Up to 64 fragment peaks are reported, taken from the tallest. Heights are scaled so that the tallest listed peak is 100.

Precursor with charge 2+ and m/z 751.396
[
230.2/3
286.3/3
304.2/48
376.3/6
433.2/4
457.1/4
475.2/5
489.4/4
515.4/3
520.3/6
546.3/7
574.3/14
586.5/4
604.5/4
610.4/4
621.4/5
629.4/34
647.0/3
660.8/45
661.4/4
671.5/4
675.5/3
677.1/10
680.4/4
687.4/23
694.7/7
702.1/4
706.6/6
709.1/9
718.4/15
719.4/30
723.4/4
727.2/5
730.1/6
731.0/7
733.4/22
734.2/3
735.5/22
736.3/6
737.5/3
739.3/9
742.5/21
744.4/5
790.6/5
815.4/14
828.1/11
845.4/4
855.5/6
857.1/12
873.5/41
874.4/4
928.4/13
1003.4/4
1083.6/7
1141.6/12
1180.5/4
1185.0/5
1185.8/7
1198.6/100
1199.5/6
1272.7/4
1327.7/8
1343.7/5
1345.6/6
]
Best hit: [TMT6plex]-MNVIGEPIDER [very high, 99%]
Elemental formula: C61[13C]4H109N16[15N]O21S
Bond coverage: 9 of 10
Measured neutral mass: 1500.777 Da
Residues the ladder does not order: P7-I8
Matched peaks: 1198.6 (b(9)); 304.2 (y(2)); 873.5 (b(6)); 629.4 (y(5)); 687.4 (b(4)); 742.5 (precursor-H2O++); 815.4 (y(7)); 574.3 (b(3)); 928.4 (y(8)); 1141.6 (y(10)); 1327.7 (b(10)); 546.3 (a(3)); 1083.6 (b(8)); 1199.5 (b(9) isotope); 855.5 (b(6)-H2O); 744.4 (b(5)); 475.2 (b(2)); 874.4 (b(6) isotope); 1180.5 (b(9)-H2O); 457.1 (b(2)-H2O)

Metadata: Sample organism: Rattus norvegicus. Sample conditions: strain: Han Wistar (RjHan:WI); time: 12 weeks on diet; diet: CDAA and CSAA animals mixed in one TMT plex. Protein digestion was performed with trypsin. MS instrument: Orbitrap Fusion Lumos | fragmentation: CID. Fragment tolerance: 0.5 m/z.